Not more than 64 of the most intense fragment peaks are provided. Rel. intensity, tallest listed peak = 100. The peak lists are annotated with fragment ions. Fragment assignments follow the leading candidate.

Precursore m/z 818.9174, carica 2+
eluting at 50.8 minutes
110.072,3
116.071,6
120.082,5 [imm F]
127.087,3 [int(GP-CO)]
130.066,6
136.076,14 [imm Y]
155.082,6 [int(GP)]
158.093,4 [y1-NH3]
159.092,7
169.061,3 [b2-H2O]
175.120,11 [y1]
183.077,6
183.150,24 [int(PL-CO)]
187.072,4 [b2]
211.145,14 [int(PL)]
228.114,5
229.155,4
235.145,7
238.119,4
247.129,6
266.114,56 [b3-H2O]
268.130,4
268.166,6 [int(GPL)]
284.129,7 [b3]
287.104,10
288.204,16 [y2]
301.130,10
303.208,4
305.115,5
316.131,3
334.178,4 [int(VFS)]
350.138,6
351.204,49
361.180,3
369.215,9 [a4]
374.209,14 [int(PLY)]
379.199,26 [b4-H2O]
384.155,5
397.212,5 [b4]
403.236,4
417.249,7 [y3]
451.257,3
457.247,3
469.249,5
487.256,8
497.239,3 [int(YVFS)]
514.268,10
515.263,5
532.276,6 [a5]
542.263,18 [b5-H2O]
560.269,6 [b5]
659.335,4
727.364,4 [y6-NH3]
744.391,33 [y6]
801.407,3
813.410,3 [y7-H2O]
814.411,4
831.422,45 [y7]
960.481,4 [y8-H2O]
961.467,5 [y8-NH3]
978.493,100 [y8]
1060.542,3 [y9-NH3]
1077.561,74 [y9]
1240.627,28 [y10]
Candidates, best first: {"EGPLYVFSPTEELR": 0.99}
Intensity explained: 74%
Cleavages seen: 10 of 13
Protein match: Tyrosine-protein kinase BTK (BTK, Q06187)
Location: 108-121
Species: Homo sapiens

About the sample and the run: Sample organism: Homo sapiens. Frag. method: HCD.